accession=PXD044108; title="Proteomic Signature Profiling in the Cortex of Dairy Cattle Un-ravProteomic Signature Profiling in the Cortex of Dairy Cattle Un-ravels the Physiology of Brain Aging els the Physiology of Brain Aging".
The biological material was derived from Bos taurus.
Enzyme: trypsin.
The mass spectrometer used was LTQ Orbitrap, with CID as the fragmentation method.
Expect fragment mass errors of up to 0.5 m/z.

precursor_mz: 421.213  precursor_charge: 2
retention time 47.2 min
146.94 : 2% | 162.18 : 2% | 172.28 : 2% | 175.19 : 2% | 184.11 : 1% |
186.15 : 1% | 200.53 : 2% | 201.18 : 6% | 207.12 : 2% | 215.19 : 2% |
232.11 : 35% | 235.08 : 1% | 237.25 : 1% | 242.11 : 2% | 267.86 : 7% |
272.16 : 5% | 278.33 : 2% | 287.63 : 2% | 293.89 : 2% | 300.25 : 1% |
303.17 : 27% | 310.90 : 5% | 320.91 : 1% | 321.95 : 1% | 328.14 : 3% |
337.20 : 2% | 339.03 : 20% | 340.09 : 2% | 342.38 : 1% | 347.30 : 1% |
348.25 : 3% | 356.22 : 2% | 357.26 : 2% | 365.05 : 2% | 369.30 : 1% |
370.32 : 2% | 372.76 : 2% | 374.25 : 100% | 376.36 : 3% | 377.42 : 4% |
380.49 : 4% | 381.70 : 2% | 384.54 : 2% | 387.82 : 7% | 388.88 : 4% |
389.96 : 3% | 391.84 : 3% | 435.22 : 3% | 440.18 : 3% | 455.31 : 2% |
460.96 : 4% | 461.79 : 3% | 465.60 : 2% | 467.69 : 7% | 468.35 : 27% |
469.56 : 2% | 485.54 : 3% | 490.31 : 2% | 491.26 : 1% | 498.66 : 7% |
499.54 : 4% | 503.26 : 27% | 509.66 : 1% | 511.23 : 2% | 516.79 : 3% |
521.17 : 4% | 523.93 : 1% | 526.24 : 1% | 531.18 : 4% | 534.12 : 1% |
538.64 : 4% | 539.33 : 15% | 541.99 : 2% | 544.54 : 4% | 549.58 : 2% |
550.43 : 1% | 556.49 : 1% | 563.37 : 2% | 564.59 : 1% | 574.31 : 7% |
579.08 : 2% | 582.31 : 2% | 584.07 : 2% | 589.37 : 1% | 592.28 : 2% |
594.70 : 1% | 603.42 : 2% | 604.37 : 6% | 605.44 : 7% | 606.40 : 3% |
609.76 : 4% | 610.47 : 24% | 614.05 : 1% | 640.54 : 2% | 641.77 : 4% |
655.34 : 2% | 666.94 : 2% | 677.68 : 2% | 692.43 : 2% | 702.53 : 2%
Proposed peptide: [Gln->pyro-Glu]-QGVAEAAGR (99%)
Modified residues: cyclisation to pyroglutamate on the N-terminus; Elemental formula: C34H56N12O13; Intensity explained: 56%; Backbone bonds with an ion: 5 of 8; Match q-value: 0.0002; Residues the ladder does not order: Q1-V3, G8-R9
Annotation:
- y(2), 232.11
- y(3), 303.17
- y(4), 374.25
- y(5), 503.26
- y(6), 574.31
- b(4), 339.03
- b(5), 468.35
- b(6), 539.33
- b(7), 610.47
- y(7)-18, 655.34
- b(6)-18, 521.17
- b(7)-18, 592.28